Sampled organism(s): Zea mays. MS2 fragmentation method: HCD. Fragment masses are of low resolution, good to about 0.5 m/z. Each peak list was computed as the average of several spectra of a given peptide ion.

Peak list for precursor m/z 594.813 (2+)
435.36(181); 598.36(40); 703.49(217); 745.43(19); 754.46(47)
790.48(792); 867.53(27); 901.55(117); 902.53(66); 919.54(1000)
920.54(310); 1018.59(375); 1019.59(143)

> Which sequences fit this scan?
- GLVESMHIFR	99%

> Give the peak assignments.
y3: 435.36
y5: 703.49
y6: 790.48
y7: 919.54
y8: 1018.59
b7: 754.46
b8: 867.53
y7-H2O: 901.55
y7 13C: 920.54
y8 13C: 1019.59

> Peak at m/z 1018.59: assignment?
The ion at m/z 1018.59 is y8, corresponding to the last 8 residues (VESMHIFR), charge 1+.

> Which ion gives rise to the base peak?
m/z: 919.54 | Ion: y7 | Description: the last 7 residues (ESMHIFR), charge 1+

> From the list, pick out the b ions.
b7 and b8.